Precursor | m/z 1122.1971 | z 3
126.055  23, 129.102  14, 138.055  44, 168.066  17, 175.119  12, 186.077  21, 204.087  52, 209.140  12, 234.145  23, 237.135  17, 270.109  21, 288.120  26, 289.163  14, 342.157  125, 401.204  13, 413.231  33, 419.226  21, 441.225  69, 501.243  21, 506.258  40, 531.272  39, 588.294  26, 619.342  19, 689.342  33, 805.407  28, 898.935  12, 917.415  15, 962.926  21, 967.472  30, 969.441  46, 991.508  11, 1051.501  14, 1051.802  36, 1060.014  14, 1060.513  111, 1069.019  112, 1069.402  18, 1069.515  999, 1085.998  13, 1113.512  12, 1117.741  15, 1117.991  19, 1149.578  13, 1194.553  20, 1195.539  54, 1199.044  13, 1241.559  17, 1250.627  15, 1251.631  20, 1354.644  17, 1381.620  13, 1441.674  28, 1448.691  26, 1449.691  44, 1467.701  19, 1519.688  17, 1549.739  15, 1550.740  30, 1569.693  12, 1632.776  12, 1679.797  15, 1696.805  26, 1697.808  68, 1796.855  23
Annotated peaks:
- 1195.539: y10
- 969.441: y8
- 962.926: y18 2+
- 501.243: y4
- 1241.559: y23 2+
- 237.135: b2-NH3
- 289.163: y2
- 175.119: y1
- 1569.693: y13
Possible peptides:
1. RPPYSQPGNQDISPGGGSPYNPEPENQPDNR (prob. 0.90)
Formula: C142H210N44O52
Error: +16.5 ppm
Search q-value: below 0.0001
Observed mass: 3363.569 Da
Order not fixed by the main ion series: R1-G8, N9-S13, P14-S18, P19-N21, P22-E23, P24-Q27, P28-D29

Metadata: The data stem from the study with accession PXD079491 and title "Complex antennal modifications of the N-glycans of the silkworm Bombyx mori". The biological source of the sample is Bombyx mori. Conditions of this sample: extract: HILIC glycopeptide enrichment, trypsin in-solution digest. The protease used was trypsin. The instrument was Q Exactive HF, and the fragmentation method was HCD.